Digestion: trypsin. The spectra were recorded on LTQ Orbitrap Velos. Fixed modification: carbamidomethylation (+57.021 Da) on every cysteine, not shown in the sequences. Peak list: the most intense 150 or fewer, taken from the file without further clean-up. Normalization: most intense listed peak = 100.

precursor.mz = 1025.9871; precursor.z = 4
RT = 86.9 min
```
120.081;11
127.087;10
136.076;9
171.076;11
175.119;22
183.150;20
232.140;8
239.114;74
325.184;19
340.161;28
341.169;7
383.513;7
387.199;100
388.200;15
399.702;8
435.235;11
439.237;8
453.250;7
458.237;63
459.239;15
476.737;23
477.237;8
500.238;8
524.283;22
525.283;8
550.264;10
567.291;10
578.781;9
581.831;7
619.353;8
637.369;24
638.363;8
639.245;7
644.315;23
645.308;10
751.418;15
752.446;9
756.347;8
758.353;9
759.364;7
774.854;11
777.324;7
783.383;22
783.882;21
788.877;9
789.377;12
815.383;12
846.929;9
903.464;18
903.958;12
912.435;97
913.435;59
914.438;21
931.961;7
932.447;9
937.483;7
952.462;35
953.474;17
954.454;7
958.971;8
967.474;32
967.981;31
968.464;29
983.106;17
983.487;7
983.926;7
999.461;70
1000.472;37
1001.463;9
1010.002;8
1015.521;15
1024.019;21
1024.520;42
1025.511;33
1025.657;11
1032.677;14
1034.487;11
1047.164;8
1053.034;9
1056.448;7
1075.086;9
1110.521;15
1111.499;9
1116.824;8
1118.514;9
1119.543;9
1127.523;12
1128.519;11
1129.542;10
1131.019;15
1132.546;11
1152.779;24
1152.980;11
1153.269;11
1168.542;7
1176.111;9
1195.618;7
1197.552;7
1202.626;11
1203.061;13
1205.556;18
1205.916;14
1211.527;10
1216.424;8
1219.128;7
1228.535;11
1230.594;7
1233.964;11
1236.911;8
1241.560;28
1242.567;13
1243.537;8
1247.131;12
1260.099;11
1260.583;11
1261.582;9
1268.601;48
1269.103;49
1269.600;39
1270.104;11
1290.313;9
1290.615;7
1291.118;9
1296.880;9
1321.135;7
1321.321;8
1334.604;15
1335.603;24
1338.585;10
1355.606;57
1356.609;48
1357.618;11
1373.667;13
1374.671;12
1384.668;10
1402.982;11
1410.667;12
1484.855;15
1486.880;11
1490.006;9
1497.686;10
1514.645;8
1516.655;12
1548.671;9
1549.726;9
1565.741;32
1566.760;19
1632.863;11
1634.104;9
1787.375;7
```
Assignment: THTIAINNAN[+0.9840]TFQHQLGALGCSANPINNQSPGNWAPDR, tentative, 50% or THTIAINN[+0.9840]ANTFQHQLGALGCSANPINNQSPGNWAPDR, doubtful, 35% or THTIAINNANTFQ[+0.9840]HQLGALGCSANPINNQSPGNWAPDR, doubtful, 5%
Measured neutral mass: 4099.919 Da
Peaks accounted for for the first candidate:
| m/z | ion |
|---|---|
| 175.119 | y_1 +R |
| 387.199 | y_3 +PD |
| 458.237 | y_4 +A |
| 644.315 | y_5 +W |
| 758.353 | y_6 +N |
| 815.383 | y_7 +G |
| 912.435 | y_8 +P |
| 999.461 | y_9 +S |
| 500.238 | y_9++ |
| 1127.523 | y_10 +Q |
| 1241.560 | y_11 +N |
| 1355.606 | y_12 +N |
| 1565.741 | y_14 +PI |
| 783.383 | y_14++ |
| 239.114 | b_2 +TH |
| 340.161 | b_3 +T |
| 453.250 | b_4 +I |
| 524.283 | b_5 +A |
| 637.369 | b_6 +I |
| 751.418 | b_7 +N |
| 903.464 | b_16++ |
| 931.961 | b_17++ +G |
| 967.474 | b_18++ +A |
| 1024.019 | b_19++ +L |
| 1132.546 | b_21++ +GC |
| 1268.601 | b_24++ +SAN |
| 1373.667 | b_26++ +PI |
| 1338.585 | y_12-NH3 |
| 774.854 | y_14-NH3++ |
| 1111.499 | y_21-NH3++ |
| 1260.583 | y_24-NH3++ |
| 435.235 | b_4-H2O |
| 619.353 | b_6-H2O |
| 1034.487 | b_10-NH3 |
| 1410.667 | b_13-NH3 |
| 958.971 | b_18-NH3++ |
| 1015.521 | b_19-NH3++ |
| 1203.061 | b_23-NH3++ |
| 1260.099 | b_24-NH3++ |
| 567.291 | int(PINNQ) |
| 120.081 | F immonium |
| 388.200 | y_3 isotope |
| 459.239 | y_4 isotope |
| 525.283 | b_5 isotope |
| 783.882 | y_14++ isotope |
| 903.958 | b_16++ isotope |
| 913.435 | y_8 isotope |
| 914.438 | y_8 2nd isotope |
| 967.981 | b_18++ isotope |
| 1000.472 | y_9 isotope |
| 1024.520 | b_19++ isotope |
| 1128.519 | y_10 isotope |
| 1242.567 | y_11 isotope |
| 1269.103 | b_24++ isotope |
| 1269.600 | b_24++ 2nd isotope |
| 1270.104 | b_24++ 3rd isotope |
| 1356.609 | y_12 isotope |
| 1357.618 | y_12 2nd isotope |